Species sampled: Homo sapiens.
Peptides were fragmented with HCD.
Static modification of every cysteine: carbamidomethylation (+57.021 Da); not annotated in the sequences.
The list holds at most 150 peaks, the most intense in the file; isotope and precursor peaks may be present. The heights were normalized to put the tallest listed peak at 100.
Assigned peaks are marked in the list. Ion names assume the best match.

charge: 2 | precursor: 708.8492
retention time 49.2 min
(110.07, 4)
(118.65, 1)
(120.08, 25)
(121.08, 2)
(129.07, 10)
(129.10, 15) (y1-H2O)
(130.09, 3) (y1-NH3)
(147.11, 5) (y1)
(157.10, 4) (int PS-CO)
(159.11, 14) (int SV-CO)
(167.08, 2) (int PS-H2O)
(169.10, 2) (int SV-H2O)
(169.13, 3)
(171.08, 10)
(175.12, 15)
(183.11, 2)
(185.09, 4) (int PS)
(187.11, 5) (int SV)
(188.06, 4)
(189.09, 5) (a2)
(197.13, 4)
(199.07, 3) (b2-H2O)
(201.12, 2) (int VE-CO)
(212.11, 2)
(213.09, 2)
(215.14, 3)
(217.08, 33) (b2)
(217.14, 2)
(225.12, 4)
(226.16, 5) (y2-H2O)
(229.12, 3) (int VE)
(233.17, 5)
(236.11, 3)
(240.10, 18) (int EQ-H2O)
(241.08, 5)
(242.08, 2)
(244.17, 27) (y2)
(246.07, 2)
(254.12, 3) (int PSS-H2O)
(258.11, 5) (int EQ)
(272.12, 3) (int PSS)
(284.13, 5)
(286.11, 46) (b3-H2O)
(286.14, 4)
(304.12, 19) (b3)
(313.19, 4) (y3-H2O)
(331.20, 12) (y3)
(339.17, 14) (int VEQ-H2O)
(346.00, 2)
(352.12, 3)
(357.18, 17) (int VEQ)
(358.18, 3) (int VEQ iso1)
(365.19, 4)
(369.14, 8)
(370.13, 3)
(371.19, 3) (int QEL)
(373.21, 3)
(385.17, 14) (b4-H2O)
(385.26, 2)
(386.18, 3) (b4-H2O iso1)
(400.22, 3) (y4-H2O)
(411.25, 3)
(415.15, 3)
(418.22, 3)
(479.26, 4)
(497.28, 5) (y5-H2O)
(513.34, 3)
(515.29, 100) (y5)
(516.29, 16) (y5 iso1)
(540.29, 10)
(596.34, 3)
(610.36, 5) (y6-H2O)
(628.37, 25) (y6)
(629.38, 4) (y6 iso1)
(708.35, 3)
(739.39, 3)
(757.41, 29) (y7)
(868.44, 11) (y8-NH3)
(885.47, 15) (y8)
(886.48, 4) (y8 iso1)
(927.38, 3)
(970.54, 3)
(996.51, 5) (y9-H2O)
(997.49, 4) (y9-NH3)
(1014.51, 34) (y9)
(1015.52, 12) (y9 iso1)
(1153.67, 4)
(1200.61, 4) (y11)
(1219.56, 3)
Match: TDSVEQELPSSPK
Match confidence: 99%
Mods: none | Formula: C59H97N15O25 | Calculated mass: 1415.6780 Da | Share of listed intensity explained: 75% | Protein: Centrosomal protein of 76 kDa (CEP76, Q8TAP6) | Location: 73-85 | Observed mass: 1415.684 Da | Residues whose order the peaks leave open: T1-D2, P9-S10